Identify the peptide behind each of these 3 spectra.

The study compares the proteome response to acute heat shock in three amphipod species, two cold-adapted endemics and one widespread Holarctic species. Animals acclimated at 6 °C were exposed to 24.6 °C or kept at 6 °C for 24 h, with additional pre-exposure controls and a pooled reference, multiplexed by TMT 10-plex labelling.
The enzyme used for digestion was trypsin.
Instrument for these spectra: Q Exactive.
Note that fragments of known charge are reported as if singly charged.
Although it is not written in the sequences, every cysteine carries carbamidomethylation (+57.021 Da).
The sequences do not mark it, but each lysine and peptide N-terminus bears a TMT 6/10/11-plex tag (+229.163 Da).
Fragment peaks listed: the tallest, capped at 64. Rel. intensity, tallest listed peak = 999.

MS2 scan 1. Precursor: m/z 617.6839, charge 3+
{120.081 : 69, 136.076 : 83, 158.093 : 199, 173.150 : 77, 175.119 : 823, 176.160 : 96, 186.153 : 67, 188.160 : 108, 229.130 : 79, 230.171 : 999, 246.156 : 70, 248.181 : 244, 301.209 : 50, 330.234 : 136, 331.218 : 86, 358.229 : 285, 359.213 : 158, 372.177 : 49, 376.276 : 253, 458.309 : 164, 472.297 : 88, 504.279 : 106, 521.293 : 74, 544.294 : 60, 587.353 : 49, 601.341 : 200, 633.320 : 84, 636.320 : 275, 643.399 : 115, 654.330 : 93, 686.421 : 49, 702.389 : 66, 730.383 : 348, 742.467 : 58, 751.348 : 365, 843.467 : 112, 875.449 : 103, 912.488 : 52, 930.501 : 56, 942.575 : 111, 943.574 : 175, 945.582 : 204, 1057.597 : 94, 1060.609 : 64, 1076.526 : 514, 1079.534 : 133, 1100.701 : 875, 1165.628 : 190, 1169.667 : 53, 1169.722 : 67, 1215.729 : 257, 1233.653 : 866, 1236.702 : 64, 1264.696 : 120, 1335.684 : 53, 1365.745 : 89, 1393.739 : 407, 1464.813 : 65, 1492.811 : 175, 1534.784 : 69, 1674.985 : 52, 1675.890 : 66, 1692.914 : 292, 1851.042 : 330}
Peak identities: 230.171 (cleaved tag), 1100.701 (y8), 175.119 (y1), 1393.739 (b8), 751.348 (b4), 1851.042 (precursor), 358.229 (b1), 636.320 (b3), 1215.729 (y9), 158.093 (y1-NH3), 1165.628 (b6), 1492.811 (b9), 458.309 (y4), 330.234 (a1), 1264.696 (b7), 643.399 (internal GKVE), 1365.745 (a8), 136.076 (Imm-Y), 229.130 (y2-NH3), 521.293 (b2), 246.156 (y2), 1464.813 (a9), 1236.702 (a7), 686.421 (y6), 587.353 (y5)
Top candidate: QYDDGKVEVIAR
Confidence: very strong, 99%
Calculated monoisotopic mass: 1850.0304 Da
Backbone bonds with an ion: 10 of 11
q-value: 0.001
Neutral mass: 1850.030 Da

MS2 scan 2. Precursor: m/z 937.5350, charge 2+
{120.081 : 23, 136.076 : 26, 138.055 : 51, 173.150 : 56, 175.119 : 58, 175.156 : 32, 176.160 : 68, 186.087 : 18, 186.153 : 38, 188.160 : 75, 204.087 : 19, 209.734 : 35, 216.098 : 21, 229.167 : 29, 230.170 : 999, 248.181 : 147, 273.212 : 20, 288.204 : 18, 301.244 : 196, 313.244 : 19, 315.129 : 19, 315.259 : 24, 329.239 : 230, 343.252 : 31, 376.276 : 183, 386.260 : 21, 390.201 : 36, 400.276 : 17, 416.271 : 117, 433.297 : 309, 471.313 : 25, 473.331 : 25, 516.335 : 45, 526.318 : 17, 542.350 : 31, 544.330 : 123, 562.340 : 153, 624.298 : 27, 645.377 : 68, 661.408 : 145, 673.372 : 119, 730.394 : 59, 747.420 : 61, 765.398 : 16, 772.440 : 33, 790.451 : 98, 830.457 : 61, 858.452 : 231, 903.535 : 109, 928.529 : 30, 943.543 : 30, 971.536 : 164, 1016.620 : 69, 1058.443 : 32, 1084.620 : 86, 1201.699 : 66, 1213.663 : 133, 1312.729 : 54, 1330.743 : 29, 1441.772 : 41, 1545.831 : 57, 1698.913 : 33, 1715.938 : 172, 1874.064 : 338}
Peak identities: 230.170 (cleaved tag), 1874.064 (precursor), 433.297 (y2), 858.452 (b6), 329.239 (b1), 301.244 (a1), 376.276 (y1), 971.536 (b7), 562.340 (y3), 661.408 (y4), 1213.663 (b9), 544.330 (b3), 673.372 (b4), 416.271 (b2), 903.535 (y6), 790.451 (y5), 1084.620 (b8), 1016.620 (y7), 645.377 (a4), 1201.699 (y9), 830.457 (a6), 730.394 (b5), 1545.831 (y12), 1312.729 (b10), 516.335 (a3), 1441.772 (b11), 772.440 (y5-H2O), 928.529 (precursor-H2O++), 943.543 (a7), 1330.743 (y10), 216.098 (internal SQ), 315.129 (internal QEG), 186.087 (internal GQ), 526.318 (b3-H2O)
Top candidate: VSQEGQLLEVEGK
Confidence: very strong, 99%
Calculated monoisotopic mass: 1873.0562 Da
Backbone bonds with an ion: 12 of 12
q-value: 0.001
Neutral mass: 1873.055 Da

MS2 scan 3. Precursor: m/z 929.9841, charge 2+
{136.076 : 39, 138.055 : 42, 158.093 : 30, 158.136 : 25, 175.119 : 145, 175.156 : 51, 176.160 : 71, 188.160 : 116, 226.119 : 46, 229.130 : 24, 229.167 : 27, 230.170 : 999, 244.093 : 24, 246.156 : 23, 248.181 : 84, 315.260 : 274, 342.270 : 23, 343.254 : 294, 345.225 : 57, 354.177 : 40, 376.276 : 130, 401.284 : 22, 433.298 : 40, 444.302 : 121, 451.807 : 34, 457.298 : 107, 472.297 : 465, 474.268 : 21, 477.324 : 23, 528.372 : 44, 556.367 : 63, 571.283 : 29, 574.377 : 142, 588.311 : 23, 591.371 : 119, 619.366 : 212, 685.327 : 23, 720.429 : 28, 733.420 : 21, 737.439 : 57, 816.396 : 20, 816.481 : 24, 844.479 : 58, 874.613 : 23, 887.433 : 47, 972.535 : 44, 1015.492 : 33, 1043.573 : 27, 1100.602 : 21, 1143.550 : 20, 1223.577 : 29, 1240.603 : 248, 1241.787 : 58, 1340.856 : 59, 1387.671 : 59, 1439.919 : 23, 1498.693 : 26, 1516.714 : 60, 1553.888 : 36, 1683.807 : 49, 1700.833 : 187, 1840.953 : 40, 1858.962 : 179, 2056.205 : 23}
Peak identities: 230.170 (cleaved tag), 472.297 (b2), 343.254 (b1), 315.260 (a1), 1240.603 (y11), 619.366 (b3), 1858.962 (precursor), 175.119 (y1), 444.302 (a2), 591.371 (a3), 1516.714 (y13), 1387.671 (y12), 844.479 (b5), 345.225 (y3), 887.433 (y8), 226.119 (internal PQ), 972.535 (b6), 354.177 (internal PQQ), 1015.492 (y9), 158.093 (y1-NH3), 571.283 (y5-NH3), 1223.577 (y11-NH3), 1043.573 (b7), 1498.693 (y13-H2O), 244.093 (internal NE), 816.481 (a5), 229.130 (y2-NH3), 685.327 (y6-NH3), 588.311 (y5), 246.156 (y2), 474.268 (y4), 816.396 (y7), 1143.550 (y10)
Top candidate: IEFPQQANNNEVAR
Confidence: very strong, 99%
Calculated monoisotopic mass: 1857.9536 Da
Backbone bonds with an ion: 12 of 13
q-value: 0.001
Neutral mass: 1857.954 Da